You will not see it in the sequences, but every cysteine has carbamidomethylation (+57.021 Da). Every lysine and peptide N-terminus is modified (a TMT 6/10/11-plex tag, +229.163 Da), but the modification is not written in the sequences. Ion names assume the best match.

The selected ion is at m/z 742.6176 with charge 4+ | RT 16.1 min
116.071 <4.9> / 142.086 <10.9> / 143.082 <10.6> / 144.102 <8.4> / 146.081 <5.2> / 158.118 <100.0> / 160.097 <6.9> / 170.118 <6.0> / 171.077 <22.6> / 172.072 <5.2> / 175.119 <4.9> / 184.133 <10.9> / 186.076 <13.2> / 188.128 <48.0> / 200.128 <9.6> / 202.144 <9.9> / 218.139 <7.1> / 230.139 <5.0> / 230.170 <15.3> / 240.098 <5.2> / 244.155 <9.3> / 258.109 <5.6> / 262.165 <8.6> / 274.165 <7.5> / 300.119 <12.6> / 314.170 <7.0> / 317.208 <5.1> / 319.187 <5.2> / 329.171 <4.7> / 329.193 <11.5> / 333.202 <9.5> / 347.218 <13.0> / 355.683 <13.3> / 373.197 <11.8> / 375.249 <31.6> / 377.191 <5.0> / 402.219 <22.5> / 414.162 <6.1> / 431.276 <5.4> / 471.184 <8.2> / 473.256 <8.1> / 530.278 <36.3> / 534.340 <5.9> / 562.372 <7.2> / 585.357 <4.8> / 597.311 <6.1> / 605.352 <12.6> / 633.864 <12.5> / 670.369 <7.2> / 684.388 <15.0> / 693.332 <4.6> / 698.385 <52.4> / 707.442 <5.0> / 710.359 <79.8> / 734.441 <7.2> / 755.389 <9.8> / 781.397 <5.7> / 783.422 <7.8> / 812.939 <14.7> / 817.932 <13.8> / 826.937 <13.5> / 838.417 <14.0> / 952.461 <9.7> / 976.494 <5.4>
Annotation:
* 175.119 = y1
* 329.193 = y3
* 402.219 = b2
* 473.256 = b3
* 530.278 = b4
* 755.389 = b7
* 605.352 = b9^2+
* 633.864 = b10^2+
* 698.385 = b11^2+
* 783.422 = b13^2+
* 826.937 = b14^2+
* 976.494 = b17^2+
* 597.311 = y6-CH4SO
* 710.359 = y7-CH4SO
* 781.397 = y8-CH4SO
* 838.417 = y9-CH4SO
* 952.461 = y10-CH4SO
* 817.932 = b14-H2O^2+
* 240.098 = internal-P[+15.9949]GS-H2O
* 258.109 = internal-P[+15.9949]GS
* 300.119 = internal-GEP[+15.9949]
* 414.162 = internal-P[+15.9949]GEN
* 471.184 = internal-P[+15.9949]GENG
* 230.170 = cleaved tag
Candidate peptides:
1) GDAGPAGPKGEP[+15.9949]GSP[+15.9949]GENGAP[+15.9949]GQM[+15.9949]GPR [low, 40%]
Measured neutral mass: 2966.441 Da

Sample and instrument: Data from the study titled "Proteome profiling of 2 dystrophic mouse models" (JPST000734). The sample comes from Mus musculus. Recorded for this sample: strain: C57BL/6 background; material: tibialis anterior muscle; health: mixed: healthy and Duchenne muscular dystrophy models; time: 16 weeks of age; multiplexed genotypes: wild type, mdx, mdx52 (3 mice each); fraction: IEF fraction 57. Cleaved with trypsin. The fragmentation method was HCD, and the measurements were made on Q Exactive.